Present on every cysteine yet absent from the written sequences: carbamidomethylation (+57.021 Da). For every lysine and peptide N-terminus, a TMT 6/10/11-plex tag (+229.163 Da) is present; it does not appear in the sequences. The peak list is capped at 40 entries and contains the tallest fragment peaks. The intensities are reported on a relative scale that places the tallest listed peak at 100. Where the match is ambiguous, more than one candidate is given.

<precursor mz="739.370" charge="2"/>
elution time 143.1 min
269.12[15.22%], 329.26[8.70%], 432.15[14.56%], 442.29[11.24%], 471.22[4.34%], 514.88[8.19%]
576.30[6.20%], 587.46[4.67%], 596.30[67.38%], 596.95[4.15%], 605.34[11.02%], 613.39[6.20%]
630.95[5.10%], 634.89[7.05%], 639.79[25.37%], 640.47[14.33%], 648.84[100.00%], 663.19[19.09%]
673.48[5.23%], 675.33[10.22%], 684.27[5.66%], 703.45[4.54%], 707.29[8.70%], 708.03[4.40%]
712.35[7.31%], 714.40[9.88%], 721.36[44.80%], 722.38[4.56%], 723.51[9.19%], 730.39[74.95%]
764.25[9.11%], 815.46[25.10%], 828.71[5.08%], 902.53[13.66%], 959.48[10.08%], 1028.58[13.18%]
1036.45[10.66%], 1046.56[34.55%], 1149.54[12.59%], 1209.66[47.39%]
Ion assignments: 269.12 = y_2; 329.26 = b_1; 432.15 = y_3; 442.29 = b_2; 471.22 = a_3; 576.30 = y_5; 596.30 = b_4-NH3; 613.39 = b_4; 663.19 = y_6; 714.40 = b_5; 730.39 = p-H2O++; 764.25 = y_7; 815.46 = b_6; 902.53 = b_7; 959.48 = b_8; 1028.58 = b_9-H2O; 1036.45 = y_10; 1046.56 = b_9; 1149.54 = y_11; 1209.66 = b_10
Suggested sequence: VIGNTTSGSYSY
P(correct): 99%
Not ruled out: none close
PTMs: only the fixed ones | Monoisotopic mass: 1476.7299 Da | Explained intensity: 59% | Cleavages seen: 9 of 11 | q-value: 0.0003 | Protein: Dimethylglycine dehydrogenase, mitochondrial (Dmgdh, Q63342) | Taxon: Rattus norvegicus | Specificity: one end was not made by the enzyme

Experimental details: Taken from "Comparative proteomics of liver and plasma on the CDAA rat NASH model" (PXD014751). The sample analysed here came from Rattus norvegicus. Sample details: strain: Han Wistar (RjHan:WI); time: 12 weeks on diet; diet: CDAA and CSAA animals mixed in one TMT plex. The enzyme used for digestion was trypsin. Acquisition details: instrument Orbitrap Fusion Lumos, fragmentation CID. Fragments were measured at unit resolution, so match them within 0.5 m/z.